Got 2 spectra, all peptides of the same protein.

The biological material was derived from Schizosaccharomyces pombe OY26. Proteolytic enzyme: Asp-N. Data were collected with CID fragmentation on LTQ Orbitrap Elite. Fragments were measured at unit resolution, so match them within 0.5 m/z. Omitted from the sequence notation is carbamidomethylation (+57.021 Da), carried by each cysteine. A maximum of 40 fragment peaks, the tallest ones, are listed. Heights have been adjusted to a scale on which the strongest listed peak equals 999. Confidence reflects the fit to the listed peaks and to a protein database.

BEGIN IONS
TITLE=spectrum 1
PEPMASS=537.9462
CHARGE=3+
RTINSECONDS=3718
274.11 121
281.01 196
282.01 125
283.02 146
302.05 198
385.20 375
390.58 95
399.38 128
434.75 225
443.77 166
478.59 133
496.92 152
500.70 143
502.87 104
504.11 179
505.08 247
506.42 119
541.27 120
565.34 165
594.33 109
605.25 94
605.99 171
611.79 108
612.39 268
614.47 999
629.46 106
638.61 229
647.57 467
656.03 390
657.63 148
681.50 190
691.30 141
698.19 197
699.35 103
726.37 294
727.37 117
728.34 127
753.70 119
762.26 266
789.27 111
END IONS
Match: DWGKAVASANARPPTA
Estimated probability: 99%
Fragment ions: 385.20: y4+; 541.27: y5+; 612.39: y6+; 726.37: y7+; 478.59: y10++; 656.03: y14++; 302.05: b2+; 728.34: b7+; 443.77: b9++; 500.70: b10++; 614.47: b12++; 594.33: y6-H2O+; 274.11: a2+; 399.38: y8++ or b8-H2O++; 727.37: y7+ 13C

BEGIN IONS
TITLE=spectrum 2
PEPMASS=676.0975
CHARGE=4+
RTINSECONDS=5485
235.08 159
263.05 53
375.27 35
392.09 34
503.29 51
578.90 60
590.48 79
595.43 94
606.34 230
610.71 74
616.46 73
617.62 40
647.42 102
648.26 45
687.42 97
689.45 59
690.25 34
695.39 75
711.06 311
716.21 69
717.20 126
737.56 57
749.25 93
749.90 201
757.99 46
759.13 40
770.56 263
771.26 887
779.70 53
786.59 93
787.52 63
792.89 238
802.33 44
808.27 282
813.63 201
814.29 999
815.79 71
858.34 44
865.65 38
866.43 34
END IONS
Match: DFEYQM(+15.99)EIAKKLTCAAVAIKRAE
Estimated probability: 99%
Fragment ions: 375.27: y3+; 503.29: y4+; 616.46: y5+; 687.42: y6+; 786.59: y7+; 595.43: y11++; 716.21: y13++; 815.79: y15++; 263.05: b2+; 392.09: b3+; 235.08: a2+

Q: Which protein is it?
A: Probable pyruvate decarboxylase Pdc101 (pdc101, Q92345).

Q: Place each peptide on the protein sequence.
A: DFEYQMEIAKKLTCAAVAIKRAE (126-148), DWGKAVASANARPPTA (552-567).

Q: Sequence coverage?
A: 39/569 residues (7%).